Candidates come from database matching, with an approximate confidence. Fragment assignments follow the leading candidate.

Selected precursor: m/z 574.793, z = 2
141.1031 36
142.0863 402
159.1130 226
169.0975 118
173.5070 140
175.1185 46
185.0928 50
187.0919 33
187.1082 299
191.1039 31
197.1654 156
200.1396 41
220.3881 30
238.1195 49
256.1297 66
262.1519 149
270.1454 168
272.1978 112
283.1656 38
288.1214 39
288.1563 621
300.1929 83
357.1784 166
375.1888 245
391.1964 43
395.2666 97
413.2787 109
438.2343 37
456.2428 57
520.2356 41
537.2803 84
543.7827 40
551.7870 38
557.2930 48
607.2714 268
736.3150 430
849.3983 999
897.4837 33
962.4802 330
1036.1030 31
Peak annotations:
y1 +R	175.1185
y2 +S	262.1519
y3 +E	391.1964
y4 +E	520.2356
y5 +S	607.2714
y6 +E	736.3150
y7 +L	849.3983
y8 +L	962.4802
b2 +K(cm)L	300.1929
b3 +L	413.2787
b2-NH3	283.1656
b3-H2O	395.2666
a1	159.1130
a2	272.1978
Peptide call: K(cm)LLESEESR [0.75]
Observed mass: 1147.571 Da

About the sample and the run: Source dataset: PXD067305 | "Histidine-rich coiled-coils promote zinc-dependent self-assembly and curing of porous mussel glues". The sample under study is from Mytilus edulis. Protease for the digest: trypsin. Analysis was carried out on Orbitrap Fusion.